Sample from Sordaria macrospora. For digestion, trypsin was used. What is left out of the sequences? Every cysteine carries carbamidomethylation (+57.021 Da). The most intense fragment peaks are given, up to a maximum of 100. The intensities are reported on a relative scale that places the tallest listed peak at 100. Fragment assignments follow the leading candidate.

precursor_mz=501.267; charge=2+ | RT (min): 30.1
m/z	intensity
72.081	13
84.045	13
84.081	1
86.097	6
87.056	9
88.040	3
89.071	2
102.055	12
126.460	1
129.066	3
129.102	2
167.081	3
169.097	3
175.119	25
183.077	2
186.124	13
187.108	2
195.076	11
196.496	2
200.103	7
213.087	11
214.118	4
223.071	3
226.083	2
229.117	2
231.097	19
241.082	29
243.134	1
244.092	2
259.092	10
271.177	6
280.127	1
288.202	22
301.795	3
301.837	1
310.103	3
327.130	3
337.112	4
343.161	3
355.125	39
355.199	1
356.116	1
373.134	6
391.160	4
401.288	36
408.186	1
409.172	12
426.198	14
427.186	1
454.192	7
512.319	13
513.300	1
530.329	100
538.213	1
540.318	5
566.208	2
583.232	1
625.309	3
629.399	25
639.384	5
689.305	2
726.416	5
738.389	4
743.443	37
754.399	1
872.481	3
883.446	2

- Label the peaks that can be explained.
  175.119: y_1
288.202: y_2
401.288: y_3
530.329: y_4
629.399: y_5
743.443: y_6
872.481: y_7
259.092: b_2
373.134: b_3
271.177: y_2-17
512.319: y_4-18
513.300: y_4-17
726.416: y_6-17
241.082: b_2-18
355.125: b_3-18
454.192: b_4-18
583.232: b_5-18
102.055: a_1
231.097: a_2
186.124: internal NV-28
214.118: internal NV
226.083: internal EN-18
229.117: internal VE
243.134: internal EI
244.092: internal EN
343.161: internal ENV
72.081: V immonium
84.045: E-18 immonium
86.097: L/I immonium
87.056: N immonium

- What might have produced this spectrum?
  EENVEILR
Probability correct: 99%

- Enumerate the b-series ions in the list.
  b2 and b3.